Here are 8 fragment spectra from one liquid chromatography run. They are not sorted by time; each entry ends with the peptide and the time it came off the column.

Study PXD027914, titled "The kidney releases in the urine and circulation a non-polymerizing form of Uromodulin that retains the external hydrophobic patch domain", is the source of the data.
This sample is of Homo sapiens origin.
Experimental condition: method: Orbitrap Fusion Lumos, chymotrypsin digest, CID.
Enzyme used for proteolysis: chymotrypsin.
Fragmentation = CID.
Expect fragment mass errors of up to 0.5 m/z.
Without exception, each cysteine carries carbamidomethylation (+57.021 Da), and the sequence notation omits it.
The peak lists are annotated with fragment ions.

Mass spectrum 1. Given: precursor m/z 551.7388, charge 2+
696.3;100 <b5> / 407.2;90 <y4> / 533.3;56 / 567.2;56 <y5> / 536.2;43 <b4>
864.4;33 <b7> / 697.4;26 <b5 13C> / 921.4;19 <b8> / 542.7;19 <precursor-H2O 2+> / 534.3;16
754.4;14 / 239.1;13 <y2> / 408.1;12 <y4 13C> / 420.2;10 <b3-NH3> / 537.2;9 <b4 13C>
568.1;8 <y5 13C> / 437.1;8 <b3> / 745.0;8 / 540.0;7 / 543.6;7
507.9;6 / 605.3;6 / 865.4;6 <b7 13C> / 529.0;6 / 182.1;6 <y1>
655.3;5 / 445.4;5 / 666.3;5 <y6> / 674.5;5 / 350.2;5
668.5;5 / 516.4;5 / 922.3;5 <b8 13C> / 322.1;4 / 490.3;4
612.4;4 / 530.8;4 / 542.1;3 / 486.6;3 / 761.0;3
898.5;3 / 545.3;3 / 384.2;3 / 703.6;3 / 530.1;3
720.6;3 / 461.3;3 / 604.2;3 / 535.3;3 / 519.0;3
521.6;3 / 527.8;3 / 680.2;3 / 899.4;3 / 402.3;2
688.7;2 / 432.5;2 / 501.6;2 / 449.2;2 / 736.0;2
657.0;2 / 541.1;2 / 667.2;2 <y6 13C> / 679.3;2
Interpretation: YLCVCPAGY
Certainty: confident
Elution time: 70.1 minutes

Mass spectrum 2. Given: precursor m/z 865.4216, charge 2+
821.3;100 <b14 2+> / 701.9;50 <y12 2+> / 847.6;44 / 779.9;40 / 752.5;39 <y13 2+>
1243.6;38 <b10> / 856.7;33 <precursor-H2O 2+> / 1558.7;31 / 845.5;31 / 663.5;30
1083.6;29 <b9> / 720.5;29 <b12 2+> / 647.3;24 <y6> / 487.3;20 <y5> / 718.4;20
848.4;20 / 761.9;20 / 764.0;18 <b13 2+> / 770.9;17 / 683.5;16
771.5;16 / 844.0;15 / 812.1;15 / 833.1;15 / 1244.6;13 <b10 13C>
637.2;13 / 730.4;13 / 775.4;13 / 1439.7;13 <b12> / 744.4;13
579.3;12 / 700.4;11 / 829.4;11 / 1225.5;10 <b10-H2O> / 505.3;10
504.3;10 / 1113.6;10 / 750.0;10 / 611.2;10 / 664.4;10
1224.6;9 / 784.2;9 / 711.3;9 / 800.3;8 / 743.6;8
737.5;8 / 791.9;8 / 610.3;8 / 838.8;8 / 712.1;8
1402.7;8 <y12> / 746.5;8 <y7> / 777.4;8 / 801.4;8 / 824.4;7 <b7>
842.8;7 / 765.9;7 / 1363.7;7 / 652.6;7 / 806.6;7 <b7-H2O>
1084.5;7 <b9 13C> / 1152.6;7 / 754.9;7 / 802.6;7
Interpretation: ILTPENRCVCPVSNA
Certainty: confident
Elution time: 43.7 minutes

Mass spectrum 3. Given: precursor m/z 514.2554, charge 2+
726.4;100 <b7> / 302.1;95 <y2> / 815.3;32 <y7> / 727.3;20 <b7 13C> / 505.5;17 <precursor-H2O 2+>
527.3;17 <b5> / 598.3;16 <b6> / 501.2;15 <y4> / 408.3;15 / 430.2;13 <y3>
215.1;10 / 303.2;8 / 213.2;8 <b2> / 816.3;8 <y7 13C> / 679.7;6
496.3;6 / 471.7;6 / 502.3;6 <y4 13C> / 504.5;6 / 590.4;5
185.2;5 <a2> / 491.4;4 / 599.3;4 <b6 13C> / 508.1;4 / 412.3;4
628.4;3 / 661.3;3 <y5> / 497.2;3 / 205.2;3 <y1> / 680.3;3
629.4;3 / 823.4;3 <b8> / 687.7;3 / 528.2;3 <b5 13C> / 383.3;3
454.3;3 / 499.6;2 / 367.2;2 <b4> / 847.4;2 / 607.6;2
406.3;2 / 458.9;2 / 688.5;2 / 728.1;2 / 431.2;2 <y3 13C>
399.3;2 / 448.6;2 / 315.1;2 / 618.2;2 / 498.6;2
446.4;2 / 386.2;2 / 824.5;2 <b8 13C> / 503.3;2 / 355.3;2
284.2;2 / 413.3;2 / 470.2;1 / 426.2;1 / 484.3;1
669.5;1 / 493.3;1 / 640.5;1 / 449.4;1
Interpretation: VLPGCAQPW
Certainty: confident
Elution time: 70.5 minutes

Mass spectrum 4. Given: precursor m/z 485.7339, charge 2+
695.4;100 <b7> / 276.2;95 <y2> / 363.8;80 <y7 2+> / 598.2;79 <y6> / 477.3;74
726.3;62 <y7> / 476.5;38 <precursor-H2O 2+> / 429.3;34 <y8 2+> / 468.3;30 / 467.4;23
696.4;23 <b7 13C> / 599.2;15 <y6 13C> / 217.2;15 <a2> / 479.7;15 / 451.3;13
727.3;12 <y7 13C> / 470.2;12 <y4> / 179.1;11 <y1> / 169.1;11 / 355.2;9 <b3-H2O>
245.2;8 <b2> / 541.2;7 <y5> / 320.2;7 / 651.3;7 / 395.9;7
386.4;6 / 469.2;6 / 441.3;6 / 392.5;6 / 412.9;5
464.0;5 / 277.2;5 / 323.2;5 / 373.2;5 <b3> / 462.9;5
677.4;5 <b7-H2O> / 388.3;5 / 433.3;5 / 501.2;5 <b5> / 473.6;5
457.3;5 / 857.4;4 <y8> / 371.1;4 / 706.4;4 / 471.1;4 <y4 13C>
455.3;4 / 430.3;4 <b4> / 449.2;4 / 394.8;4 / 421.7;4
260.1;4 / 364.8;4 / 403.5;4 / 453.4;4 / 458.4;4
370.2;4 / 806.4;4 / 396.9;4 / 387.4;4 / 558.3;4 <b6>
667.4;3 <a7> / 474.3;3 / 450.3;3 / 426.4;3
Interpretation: IMKGAGHPC
Certainty: confident
Elution time: 13.3 minutes

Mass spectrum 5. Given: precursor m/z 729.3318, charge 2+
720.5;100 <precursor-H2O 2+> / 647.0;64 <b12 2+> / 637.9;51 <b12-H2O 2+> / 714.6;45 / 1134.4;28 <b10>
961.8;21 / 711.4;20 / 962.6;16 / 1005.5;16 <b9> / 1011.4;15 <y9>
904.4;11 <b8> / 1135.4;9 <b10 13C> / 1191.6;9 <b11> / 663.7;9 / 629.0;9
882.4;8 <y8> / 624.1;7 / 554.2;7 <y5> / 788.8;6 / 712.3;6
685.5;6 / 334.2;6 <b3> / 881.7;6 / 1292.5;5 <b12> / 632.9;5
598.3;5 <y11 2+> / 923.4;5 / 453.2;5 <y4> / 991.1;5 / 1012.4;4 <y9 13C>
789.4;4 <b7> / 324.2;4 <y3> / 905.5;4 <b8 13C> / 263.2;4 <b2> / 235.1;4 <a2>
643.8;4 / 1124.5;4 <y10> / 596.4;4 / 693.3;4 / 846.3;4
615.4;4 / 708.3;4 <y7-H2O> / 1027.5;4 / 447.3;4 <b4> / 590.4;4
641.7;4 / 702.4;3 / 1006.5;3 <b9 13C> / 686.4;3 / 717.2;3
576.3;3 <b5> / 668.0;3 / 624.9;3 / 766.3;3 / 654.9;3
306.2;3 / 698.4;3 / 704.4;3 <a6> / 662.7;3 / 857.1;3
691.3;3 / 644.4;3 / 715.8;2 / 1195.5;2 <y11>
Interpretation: DFAIERGDTEGTF
Certainty: confident
Elution time: 75.2 minutes

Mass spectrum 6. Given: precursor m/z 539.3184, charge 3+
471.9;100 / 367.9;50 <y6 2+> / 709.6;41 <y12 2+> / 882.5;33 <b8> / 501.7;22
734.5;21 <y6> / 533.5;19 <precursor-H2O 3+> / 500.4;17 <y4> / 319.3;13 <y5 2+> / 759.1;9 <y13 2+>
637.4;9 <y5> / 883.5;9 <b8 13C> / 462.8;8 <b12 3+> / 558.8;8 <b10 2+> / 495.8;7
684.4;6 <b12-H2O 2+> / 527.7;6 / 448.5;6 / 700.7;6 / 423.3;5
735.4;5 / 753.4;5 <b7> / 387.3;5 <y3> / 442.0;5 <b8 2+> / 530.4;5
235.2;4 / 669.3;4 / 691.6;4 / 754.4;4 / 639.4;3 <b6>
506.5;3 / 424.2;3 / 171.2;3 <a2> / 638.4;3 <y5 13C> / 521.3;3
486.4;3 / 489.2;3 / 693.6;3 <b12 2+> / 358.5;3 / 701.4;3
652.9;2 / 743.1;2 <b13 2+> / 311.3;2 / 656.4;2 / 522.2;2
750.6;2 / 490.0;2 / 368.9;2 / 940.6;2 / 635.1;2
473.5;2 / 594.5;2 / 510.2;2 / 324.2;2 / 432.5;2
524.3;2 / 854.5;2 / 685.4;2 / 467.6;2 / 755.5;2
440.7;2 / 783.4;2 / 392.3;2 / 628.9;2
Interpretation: VVGRQVNEPHIRVL
Certainty: confident
Elution time: 34.3 minutes

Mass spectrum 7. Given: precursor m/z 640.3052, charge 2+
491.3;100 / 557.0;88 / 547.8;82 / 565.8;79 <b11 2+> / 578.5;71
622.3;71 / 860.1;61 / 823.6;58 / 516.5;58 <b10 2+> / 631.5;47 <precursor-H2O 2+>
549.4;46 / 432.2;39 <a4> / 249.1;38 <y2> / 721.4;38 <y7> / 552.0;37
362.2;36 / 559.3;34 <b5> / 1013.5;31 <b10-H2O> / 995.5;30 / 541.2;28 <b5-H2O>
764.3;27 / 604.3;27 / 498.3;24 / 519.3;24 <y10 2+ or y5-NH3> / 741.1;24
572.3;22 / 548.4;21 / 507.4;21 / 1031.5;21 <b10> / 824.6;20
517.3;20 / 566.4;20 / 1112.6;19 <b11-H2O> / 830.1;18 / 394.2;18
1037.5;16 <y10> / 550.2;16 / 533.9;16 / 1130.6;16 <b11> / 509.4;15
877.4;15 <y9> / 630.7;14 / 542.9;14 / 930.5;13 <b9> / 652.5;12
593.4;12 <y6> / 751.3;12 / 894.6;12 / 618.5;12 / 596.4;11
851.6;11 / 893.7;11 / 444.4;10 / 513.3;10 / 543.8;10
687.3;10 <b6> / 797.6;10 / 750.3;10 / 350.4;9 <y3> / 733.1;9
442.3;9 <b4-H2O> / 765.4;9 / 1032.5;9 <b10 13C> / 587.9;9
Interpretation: EICGVKGGETVM
Certainty: confident
Elution time: 37.4 minutes

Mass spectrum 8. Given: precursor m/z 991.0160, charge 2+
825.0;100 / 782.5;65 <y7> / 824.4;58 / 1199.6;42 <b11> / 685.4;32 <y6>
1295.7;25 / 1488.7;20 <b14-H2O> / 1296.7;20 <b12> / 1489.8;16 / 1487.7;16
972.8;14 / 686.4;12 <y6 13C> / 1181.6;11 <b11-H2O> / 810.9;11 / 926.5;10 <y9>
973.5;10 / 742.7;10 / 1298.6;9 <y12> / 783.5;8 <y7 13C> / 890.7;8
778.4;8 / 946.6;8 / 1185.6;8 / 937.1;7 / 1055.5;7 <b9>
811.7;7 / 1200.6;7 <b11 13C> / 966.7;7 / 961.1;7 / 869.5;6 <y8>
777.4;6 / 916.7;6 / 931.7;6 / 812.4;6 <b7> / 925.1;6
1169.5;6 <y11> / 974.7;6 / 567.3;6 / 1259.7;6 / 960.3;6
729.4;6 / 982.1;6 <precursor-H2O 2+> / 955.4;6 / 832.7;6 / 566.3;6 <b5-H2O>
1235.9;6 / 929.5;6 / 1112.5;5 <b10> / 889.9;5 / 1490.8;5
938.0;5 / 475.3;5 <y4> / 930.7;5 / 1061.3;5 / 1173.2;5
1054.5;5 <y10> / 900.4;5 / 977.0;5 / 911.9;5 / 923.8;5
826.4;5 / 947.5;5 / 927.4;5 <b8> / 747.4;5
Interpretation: ELEIVVEDQGSPPLQTRA
Certainty: confident
Elution time: 83.7 minutes